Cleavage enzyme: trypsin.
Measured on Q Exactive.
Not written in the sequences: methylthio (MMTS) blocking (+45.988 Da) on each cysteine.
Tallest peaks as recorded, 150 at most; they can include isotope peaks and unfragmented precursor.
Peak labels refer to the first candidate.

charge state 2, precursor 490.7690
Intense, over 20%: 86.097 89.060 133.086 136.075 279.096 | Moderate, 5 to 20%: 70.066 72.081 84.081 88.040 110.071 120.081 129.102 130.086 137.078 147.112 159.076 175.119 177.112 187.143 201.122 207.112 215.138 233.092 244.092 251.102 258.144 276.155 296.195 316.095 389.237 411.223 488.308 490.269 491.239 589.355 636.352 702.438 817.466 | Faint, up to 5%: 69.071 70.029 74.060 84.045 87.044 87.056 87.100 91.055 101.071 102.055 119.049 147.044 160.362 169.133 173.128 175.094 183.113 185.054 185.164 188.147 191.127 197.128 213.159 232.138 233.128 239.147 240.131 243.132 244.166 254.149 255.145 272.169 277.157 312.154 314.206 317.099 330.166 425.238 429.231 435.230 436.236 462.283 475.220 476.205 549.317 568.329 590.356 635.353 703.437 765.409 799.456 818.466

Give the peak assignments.
y(1) +K at 147.112 | y(2) +E at 276.155 | y(3) +I at 389.237 | y(4) +V at 488.308 | y(5) +T at 589.355 | y(6) +L at 702.438 | y(7) +D at 817.466 | b(2) +YD at 279.096 | y(1)-H2O at 129.102 | y(1)-NH3 at 130.086 | y(2)-H2O at 258.144 | y(7)-H2O at 799.456 | b(4)-H2O at 475.220 | a(2) at 251.102 | internal-TV-CO at 173.128 | internal-TV-H2O at 183.113 | internal-VI-CO at 185.164 | internal-LT-CO at 187.143 | internal-LT-H2O at 197.128 | internal-TV at 201.122 | internal-VI at 213.159 | internal-LT at 215.138 | internal-IE at 243.132 | internal-LTV-H2O at 296.195 | internal-DLT-H2O at 312.154 | internal-LTV at 314.206 | internal-DLT at 330.166 | internal-DLTV at 429.231 | immonium V at 72.081 | immonium T at 74.060 | immonium E-H2O at 84.045 | immonium K-NH3 at 84.081 | immonium L/I at 86.097 | immonium D at 88.040 | immonium E at 102.055 | immonium Y at 136.075 | immonium L/I+i at 87.100 | immonium Y+i at 137.078 | internal-LT-CO+i at 188.147 | y(2)+i at 277.157 | y(5)+i at 590.356 | y(6)+i at 703.437 | y(7)+i at 818.466

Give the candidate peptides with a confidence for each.
YDLTVIEK
Posterior probability: 99%

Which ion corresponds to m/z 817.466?
That peak, m/z 817.466, is y(7): the last 7 residues (DLTVIEK), charge 1+.

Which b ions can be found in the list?
b2.